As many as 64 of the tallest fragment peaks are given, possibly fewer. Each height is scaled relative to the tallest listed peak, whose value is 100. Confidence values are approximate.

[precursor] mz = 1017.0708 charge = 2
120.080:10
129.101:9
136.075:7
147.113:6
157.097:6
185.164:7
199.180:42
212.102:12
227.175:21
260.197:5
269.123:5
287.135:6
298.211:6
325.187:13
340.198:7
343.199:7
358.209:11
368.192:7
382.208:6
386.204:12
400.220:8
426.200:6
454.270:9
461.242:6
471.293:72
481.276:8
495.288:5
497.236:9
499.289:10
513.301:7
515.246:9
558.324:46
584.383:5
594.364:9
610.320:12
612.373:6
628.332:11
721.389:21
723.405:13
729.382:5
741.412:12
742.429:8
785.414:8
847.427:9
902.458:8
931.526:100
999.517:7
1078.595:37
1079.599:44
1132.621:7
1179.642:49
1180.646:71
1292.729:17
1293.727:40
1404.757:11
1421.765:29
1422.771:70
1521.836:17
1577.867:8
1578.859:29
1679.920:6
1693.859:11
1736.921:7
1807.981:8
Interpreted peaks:
120.080 Imm-F
129.101 y1-H2O
136.075 Imm-Y
147.113 y1
157.097 int GV
199.180 a2
212.102 int PN
227.175 b2
260.197 y2
287.135 int AGTG
298.211 b3
325.187 int PNI
343.199 int IAGT
454.270 y4-NH3
461.242 int PLYS
471.293 y4
495.288 b6-H2O
513.301 b6
558.324 y5
594.364 b7-H2O
612.373 b7
721.389 y6
723.405 b8-H2O
741.412 b8
931.526 y8
1078.595 y9
1079.599 y9+i
1179.642 y10
1180.646 y10+i
1292.729 y11
1404.757 y12-NH3
1421.765 y12
1577.867 y14
Top candidate: IIAGTGVEITFPLYSPNIK
Match probability: 99%
Could also be: n/a
Formula: C96H153N21O27
Error: +1.3 ppm
Protein: 60S ribosomal protein L19 (KIW84_025144, A0A9D4YIQ2)
Taxon: Pisum sativum
Neutral mass: 2032.127 Da

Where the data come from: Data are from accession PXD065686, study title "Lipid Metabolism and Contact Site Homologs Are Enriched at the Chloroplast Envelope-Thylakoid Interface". Sample source (organism): Lathyrus oleraceus. Recorded for this sample: material: chloroplast membrane fraction; extract: sucrose gradient membrane fraction, in-gel tryptic digest. Digested with trypsin. Which instrument? Orbitrap Eclipse.